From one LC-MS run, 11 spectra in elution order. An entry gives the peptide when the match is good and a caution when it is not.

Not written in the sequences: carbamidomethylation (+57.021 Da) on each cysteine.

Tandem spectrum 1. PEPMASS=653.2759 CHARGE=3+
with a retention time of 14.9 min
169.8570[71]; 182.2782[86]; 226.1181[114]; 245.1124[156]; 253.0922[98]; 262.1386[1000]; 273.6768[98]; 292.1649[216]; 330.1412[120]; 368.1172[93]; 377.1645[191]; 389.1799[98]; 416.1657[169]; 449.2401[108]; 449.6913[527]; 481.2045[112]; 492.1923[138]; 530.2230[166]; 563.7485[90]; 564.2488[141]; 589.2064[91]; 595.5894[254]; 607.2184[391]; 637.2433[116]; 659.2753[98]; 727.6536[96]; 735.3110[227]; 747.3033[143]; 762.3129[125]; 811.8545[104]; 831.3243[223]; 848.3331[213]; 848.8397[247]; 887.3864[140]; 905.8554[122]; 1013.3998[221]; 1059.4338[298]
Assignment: no peptide assigned

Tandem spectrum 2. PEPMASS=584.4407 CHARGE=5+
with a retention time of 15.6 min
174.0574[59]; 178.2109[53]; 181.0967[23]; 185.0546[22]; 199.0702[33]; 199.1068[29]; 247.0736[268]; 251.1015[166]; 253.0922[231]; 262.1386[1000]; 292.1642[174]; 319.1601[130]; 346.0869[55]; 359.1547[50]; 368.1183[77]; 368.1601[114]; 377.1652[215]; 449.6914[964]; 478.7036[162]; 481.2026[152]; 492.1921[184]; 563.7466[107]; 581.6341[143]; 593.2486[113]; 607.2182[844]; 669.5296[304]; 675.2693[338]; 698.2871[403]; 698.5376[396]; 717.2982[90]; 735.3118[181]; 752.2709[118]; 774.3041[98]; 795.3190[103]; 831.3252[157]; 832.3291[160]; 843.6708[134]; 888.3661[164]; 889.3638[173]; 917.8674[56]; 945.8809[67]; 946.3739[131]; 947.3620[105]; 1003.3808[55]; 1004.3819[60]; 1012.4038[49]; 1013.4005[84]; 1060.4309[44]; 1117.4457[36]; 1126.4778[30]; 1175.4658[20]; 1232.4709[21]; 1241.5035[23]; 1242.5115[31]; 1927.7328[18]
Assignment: unidentified

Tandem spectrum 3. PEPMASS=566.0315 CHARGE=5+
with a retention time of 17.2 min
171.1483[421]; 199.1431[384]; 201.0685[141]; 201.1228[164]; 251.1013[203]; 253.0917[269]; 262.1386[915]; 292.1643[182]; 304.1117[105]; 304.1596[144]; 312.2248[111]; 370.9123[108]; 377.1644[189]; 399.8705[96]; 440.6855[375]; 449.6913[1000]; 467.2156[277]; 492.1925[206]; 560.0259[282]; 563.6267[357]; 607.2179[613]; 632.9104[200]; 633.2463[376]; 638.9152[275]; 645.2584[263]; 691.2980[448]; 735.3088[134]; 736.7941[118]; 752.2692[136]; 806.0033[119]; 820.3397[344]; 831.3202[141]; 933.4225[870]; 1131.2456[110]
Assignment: not identified

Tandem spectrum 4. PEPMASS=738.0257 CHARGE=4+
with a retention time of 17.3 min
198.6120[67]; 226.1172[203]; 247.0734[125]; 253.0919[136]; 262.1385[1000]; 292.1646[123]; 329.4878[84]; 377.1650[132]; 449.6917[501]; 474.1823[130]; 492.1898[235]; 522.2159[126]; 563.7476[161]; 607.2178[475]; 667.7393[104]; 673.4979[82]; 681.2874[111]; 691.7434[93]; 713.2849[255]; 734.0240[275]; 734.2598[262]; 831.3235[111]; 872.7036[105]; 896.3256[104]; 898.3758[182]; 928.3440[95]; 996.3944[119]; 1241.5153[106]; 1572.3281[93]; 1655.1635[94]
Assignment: no confident match

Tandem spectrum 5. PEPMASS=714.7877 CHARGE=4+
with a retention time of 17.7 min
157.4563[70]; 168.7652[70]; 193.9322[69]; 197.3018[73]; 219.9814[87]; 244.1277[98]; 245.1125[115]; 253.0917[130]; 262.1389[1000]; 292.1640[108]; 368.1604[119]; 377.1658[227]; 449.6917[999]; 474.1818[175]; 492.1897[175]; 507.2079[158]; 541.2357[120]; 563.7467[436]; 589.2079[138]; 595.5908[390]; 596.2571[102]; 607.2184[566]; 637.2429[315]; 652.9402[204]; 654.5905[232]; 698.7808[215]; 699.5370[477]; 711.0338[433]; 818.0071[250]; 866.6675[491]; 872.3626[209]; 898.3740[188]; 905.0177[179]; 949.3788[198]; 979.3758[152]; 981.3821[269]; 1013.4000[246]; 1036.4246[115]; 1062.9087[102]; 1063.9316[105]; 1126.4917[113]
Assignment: no peptide assigned

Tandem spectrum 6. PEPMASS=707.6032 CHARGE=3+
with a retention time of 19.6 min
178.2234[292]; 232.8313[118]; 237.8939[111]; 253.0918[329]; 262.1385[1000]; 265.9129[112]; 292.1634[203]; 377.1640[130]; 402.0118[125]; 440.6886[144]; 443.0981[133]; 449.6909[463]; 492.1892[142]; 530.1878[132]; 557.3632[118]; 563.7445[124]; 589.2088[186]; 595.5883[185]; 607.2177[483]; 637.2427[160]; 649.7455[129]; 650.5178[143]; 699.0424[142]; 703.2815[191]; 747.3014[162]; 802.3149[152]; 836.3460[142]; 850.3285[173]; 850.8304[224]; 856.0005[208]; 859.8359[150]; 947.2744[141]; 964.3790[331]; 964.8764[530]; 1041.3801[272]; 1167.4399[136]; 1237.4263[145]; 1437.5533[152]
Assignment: no confident match

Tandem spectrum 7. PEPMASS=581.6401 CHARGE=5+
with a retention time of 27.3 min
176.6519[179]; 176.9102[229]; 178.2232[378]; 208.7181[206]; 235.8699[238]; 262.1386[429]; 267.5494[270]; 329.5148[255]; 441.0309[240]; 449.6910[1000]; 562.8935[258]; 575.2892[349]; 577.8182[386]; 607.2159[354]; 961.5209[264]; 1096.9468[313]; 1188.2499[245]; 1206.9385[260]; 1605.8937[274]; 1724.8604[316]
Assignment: unknown

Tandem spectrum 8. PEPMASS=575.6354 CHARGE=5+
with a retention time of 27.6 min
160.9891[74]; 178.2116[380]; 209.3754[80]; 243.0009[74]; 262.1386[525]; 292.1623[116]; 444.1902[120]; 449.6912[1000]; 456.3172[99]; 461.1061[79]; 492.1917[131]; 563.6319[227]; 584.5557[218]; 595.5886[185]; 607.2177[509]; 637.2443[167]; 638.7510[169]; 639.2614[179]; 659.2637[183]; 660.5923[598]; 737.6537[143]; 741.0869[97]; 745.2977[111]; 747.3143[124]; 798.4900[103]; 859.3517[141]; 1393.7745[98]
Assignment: no reliable match

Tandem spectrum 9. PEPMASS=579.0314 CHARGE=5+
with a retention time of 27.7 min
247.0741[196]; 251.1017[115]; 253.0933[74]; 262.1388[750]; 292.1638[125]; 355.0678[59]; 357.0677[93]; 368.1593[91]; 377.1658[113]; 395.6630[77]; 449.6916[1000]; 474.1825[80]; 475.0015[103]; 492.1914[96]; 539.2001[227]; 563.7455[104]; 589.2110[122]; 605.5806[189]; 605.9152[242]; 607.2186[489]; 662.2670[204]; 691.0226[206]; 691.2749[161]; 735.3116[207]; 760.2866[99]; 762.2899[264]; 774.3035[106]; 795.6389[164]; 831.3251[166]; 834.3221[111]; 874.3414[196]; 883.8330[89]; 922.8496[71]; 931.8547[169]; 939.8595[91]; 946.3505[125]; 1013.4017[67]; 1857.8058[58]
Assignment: unknown

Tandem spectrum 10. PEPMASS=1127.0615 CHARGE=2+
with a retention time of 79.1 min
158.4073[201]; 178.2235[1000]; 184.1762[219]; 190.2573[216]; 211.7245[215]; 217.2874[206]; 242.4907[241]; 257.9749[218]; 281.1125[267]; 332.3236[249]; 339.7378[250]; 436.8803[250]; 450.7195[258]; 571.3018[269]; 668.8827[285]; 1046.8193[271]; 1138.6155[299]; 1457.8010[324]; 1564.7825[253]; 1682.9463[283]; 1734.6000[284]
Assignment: unassigned

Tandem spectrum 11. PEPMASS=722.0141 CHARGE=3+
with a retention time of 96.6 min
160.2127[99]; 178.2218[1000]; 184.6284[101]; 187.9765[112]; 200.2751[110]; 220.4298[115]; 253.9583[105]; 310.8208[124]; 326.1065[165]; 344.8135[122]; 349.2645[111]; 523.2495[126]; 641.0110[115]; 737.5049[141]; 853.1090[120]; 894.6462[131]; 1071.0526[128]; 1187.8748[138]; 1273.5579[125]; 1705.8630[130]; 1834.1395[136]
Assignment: no peptide assigned

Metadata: The origin of the sample is Mycolicibacterium smegmatis. Proteins were digested with trypsin. The peptide ions were fragmented by HCD; the mass spectrometer was Orbitrap Fusion Lumos.